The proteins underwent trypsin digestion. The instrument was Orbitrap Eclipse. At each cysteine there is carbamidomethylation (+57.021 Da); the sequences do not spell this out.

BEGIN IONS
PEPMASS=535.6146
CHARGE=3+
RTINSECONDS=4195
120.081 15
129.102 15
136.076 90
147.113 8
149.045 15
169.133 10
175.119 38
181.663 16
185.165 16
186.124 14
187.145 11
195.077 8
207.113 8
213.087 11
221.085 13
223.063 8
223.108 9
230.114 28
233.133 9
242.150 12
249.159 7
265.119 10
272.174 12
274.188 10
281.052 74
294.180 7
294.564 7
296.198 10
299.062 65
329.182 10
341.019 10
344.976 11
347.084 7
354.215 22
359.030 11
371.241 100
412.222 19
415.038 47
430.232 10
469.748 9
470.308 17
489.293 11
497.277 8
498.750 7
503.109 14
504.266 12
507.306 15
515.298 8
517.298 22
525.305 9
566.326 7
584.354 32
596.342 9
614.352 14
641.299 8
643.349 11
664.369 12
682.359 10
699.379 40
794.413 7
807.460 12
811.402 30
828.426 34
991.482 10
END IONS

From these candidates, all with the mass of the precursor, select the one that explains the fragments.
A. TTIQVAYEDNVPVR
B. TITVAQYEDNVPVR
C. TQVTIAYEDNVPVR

Choice C, TQVTIAYEDNVPVR.

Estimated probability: 99%
Peak assignments:
371.24: y3
136.08: immonium Y
699.38: y6
175.12: y1
828.43: y7
584.35: y5
811.40: y7-17
230.11: b2
354.22: y3-17
412.22: b4-18
470.31: y4
614.35: b6
186.12: y3^2
213.09: b2-17
682.36: y6-17
430.23: b4
274.19: y2
329.18: b3
991.48: y8
296.20: internal VPV
525.31: b5-18
596.34: b6-18